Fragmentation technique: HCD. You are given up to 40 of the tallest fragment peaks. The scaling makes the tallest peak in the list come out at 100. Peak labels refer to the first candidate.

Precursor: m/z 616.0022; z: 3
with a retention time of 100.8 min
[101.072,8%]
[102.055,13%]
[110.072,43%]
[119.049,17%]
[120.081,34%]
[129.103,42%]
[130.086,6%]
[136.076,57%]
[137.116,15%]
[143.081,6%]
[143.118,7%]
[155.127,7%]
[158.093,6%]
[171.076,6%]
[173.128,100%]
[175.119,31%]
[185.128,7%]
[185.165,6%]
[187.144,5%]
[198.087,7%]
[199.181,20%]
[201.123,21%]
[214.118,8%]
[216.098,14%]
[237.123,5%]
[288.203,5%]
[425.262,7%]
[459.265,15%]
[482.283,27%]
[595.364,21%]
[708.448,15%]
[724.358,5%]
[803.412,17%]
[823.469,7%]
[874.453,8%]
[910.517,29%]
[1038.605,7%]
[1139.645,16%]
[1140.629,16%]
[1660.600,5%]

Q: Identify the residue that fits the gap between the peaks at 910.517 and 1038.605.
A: They sit 128.088 apart, and that matches lysine (K) (residue mass 128.095).

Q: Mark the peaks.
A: [(173.128, "a2"), (136.076, "immonium Y"), (110.072, "immonium H"), (175.119, "y1"), (910.517, "y8"), (482.283, "y4"), (201.123, "b2"), (595.364, "y5"), (1139.645, "y10"), (708.448, "y6"), (216.098, "internal NT"), (101.072, "immonium Q"), (823.469, "y7"), (425.262, "y3"), (1038.605, "y9"), (198.087, "internal NT-H2O"), (158.093, "y1-NH3"), (288.203, "y2")]

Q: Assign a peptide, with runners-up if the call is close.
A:
#1 SLNTYQTKSDILGHLR, firm, 99%

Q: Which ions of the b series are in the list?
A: b2.

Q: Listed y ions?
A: y1, y2, y3, y4, y5, y6, y7, y8, y9 and y10.

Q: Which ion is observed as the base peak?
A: m/z 173.128 is identified as a2, representing the first 2 residues (SL), charge 1+, minus CO.